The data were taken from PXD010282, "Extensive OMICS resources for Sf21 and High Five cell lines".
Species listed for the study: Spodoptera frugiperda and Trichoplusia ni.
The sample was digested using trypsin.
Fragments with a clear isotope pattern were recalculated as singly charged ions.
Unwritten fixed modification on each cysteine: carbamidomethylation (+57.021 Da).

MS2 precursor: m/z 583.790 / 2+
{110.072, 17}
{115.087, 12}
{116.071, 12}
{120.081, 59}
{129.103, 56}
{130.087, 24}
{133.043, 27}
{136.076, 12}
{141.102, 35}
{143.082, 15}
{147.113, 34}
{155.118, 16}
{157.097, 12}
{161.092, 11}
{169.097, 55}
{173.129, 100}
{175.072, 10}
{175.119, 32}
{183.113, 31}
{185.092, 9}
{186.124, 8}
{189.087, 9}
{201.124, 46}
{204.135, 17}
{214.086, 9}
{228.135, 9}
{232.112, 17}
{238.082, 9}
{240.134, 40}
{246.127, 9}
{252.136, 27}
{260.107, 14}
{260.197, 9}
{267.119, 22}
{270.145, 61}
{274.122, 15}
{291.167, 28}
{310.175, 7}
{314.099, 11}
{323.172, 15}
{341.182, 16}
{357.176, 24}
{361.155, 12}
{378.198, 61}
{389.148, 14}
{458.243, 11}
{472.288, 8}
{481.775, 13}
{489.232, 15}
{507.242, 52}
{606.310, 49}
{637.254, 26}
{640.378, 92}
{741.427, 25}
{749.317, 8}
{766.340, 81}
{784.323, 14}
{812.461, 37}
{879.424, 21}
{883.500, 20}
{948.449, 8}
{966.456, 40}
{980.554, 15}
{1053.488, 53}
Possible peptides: {"ISSLCVESSGK": 0.99}
Chemical formula: C47H83N13O19S
Monoisotopic mass: 1165.5649 Da
Intensity explained: 54%
Backbone bonds with an ion: 10 of 10
Neutral mass: 1165.565 Da
Residues the ladder does not order: none
Peak identities: 129.103: y1-H2O, 130.087: y1-NH3, 133.043: imm(C(cam)), 147.113: y1, 173.129: a2, 175.072: int SS, 183.113: b2-H2O, 186.124: y2-H2O, 201.124: b2, 204.135: y2, 232.112: int CV-CO, 246.127: int LC-CO, 260.107: int CV, 270.145: b3-H2O, 274.122: int LC, 291.167: y3, 361.155: int SLC, 378.198: y4, 389.148: int CVE, 489.232: y5-H2O, 507.242: y5, 606.310: y6, 749.317: y7-NH3, 766.340: y7, 879.424: y8, 948.449: y9-H2O, 966.456: y9, 1053.488: y10